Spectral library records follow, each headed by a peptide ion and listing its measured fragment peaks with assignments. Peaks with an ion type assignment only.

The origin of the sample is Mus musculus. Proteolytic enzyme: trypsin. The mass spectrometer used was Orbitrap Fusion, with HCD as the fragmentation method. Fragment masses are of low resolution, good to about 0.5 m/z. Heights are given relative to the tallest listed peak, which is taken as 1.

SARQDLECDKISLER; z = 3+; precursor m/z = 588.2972
[175.04,0.35] y1
[315.18,0.13] b3
[373.39,0.23] y6 2+
[417.29,0.17] y3
[426.24,0.15] b4-NH3
[504.30,0.89] y4
[558.29,0.26] b5
[582.64,0.39] parent-H2O 3+
[617.39,0.73] y5
[618.40,0.24] y5 isotope
[630.51,0.24] b11 2+
[800.40,0.32] b7
[801.39,0.13] b7 isotope
[860.53,1.00] y7
[861.51,0.62] y7 isotope
[903.45,0.17] b8
[904.45,0.09] b8 isotope
[963.53,0.11] y8
[1018.47,0.39] b9
[1019.44,0.16] b9 isotope
[1092.61,0.05] y9
[1146.52,0.07] b10
Chance of being right: 99%

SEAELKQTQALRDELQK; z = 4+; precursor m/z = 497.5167
[129.10,0.79] y1-H2O
[147.14,0.27] y1
[189.12,0.91] a2
[217.09,0.51] b2
[257.17,0.18] y2-H2O
[370.29,0.06] y3-H2O
[388.22,0.07] y3
[486.94,0.38] y8 2+
[491.35,0.12] b13 3+
[524.56,0.51] y13 3+
[591.19,1.00] y15 3+
[601.53,0.24] y10 2+
[665.58,0.48] y11 2+
[729.63,0.34] y12 2+
[786.22,0.21] y13 2+ or b7
[800.38,0.06] b14 2+
[955.57,0.05] y8-NH3
[972.55,0.03] y8
[1100.58,0.02] y9
[1183.65,0.07] y10-H2O
[1184.62,0.06] y10-H2O isotope
[1201.67,0.05] y10
[1202.63,0.03] y10 isotope
Chance of being right: 99%

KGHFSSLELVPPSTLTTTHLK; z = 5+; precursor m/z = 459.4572
[120.27,0.58] Imm-F
[129.18,0.93] y1-H2O
[199.26,0.36] y3 2+
[242.28,0.30] y2-H2O
[379.44,0.24] b7 2+
[399.43,0.35] y11 3+ or b11 3+
[443.69,0.54] b8 2+
[500.47,0.41] b9 2+
[598.59,1.00] y11 2+ or b11 2+
[644.45,0.19] b6
[700.44,0.26] y6
[757.47,0.19] b7
[886.49,0.74] b8
[887.47,0.41] b8 isotope
[912.49,0.07] y17 2+
[914.53,0.12] y8
[915.51,0.07] y8 isotope
[999.58,0.20] b9
[1000.53,0.12] b9 isotope
[1001.53,0.22] y9
[1002.58,0.11] y9 isotope
[1098.65,0.10] y10 or b10
Chance of being right: 99%